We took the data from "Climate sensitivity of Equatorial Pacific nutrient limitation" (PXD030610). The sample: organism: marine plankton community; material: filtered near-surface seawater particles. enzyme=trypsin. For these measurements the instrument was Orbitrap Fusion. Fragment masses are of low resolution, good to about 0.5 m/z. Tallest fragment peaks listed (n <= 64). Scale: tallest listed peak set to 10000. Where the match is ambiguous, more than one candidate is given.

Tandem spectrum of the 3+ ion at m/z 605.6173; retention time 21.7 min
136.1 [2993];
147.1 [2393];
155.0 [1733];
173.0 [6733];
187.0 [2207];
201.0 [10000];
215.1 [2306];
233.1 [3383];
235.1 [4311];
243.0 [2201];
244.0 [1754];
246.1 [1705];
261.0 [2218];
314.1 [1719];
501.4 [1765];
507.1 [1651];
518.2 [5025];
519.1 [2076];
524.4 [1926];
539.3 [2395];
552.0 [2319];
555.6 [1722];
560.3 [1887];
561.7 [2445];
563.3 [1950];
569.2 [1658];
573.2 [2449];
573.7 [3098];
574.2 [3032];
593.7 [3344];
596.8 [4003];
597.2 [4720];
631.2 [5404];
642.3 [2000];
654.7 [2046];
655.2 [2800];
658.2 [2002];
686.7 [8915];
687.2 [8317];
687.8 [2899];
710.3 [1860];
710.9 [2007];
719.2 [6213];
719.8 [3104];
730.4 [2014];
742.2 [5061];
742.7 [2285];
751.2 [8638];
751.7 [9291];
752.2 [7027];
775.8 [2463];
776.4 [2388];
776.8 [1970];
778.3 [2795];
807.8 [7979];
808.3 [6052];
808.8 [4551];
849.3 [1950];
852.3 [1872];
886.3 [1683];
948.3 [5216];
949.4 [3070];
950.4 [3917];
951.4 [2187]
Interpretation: AEIEGEM[Oxidation]GDHVIGSQAR
ID confidence: 99%
Alternative assignments: none in contention
Molecular formula: C73H119N23O29S
Calculated mass: 1813.8265 Da
Matched intensity: 34%
Peak annotations: y_2 +AR at 246.1, y_5 +GSQ at 518.2, y_6 +I at 631.2, y_7 +V at 730.4, y_11²⁺ at 593.7, y_12²⁺ +E at 658.2, y_13²⁺ +G at 686.7, y_14²⁺ +E at 751.7, y_15²⁺ +I at 807.8, b_2 +AE at 201.0, b_3 +I at 314.1, b_7 at 776.4, b_9 +GD at 948.3, a_2 at 173.0, y_5 iso1 at 519.1, b_9 iso1 at 949.4